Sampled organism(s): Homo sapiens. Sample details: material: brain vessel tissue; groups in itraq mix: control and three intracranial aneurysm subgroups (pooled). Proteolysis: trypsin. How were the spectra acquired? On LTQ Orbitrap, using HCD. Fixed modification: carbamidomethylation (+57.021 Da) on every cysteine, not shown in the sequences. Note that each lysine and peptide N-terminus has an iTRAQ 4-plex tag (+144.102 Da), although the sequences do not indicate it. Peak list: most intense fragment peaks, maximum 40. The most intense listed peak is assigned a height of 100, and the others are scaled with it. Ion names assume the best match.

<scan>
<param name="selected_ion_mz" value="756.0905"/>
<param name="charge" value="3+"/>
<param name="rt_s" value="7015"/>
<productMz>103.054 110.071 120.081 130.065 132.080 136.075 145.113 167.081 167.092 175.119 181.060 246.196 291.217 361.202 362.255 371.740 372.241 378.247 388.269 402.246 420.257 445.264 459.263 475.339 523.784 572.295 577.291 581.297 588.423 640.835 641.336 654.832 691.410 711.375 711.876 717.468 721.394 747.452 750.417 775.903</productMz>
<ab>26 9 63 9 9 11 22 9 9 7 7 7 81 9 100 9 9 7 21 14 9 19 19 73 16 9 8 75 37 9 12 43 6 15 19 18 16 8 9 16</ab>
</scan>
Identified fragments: 120.08 immonium F, 291.22 y1+, 361.20 b4++, 362.26 y2+, 459.26 b6++, 475.34 y3+, 523.78 b7++, 572.30 b8-H2O++, 581.30 b8++, 588.42 y4+, 654.83 b9++, 711.38 b10++, 711.88 b10++ isotope, 717.47 y5+, 721.39 b4+, 750.42 prec-NH3+++
Suggested sequence: SCGKPVEDFIQELLAK [very strong, 99%]
PTMs: only the fixed ones; Molecular formula: C93[13C]9H168N23[15N]3O29S; Theoretical neutral mass: 2265.2404 Da; Share of listed intensity explained: 69%; Bonds covered: 11 of 15; Source protein: Protein phosphatase 1 regulatory subunit 14A (PPP1R14A, Q96A00); Taxon: Homo sapiens